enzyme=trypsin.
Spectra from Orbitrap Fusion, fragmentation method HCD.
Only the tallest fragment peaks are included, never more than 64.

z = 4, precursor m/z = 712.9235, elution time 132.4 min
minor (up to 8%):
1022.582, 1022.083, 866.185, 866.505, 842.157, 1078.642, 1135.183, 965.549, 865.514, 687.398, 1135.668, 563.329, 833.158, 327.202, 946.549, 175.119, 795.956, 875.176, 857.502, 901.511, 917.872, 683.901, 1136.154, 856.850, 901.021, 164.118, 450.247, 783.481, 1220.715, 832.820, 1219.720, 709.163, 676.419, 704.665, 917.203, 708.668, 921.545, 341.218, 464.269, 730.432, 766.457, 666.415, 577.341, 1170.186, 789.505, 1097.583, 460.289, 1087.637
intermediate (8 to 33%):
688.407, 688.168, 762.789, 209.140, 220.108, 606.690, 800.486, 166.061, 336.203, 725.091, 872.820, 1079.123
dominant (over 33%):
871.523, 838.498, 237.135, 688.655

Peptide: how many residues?
Its length is 25 residues.

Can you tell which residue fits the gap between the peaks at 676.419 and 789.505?
That is a gap of 113.086, so it matches leucine or isoleucine (L/I) (residue mass 113.084).

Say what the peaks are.
y1 +R 175.119 | y4 +AIT 460.289 | y12++ 666.415 | y13++ +Q 730.432 | y14++ +M 795.956 | y16+++ +AR 606.690 | y18+++ +LE 687.398 | y19+++ +L 725.091 | y20+++ +L 762.789 | y21+++ +L 800.486 | y22+++ +N 838.498 | y23+++ +V 871.523 | y24+++ +H 917.203 | b2 +VH 237.135 | b3 +V 336.203 | b4 +N 450.247 | b5 +L 563.329 | b6 +L 676.419 | b7 +L 789.505 | y7-NH3 783.481 | y8-NH3 946.549 | y15-NH3++ 865.514 | y16-NH3++ 901.021 | y17-NH3++ 965.549 | y18-NH3++ 1022.083 | y19-NH3++ 1078.642 | y20-NH3++ 1135.183 | a2 209.140 | precursor-NH3++++ 708.668 | VNL internal 327.202 | NLL internal 341.218 | y18-NH3++ M+1 1022.582

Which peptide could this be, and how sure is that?
VHVNLLLLEARMQAALLYALRAITR [99%]

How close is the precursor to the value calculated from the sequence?
We calculate m/z 712.9231, so the error is +0.6 ppm.

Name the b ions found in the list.
b2, b3, b4, b5, b6 and b7.

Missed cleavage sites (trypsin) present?
missed=2; after R11 and R21.

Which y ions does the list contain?
y1, y4, y12, y13, y14, y16, y18, y19, y20, y21, y22, y23 and y24.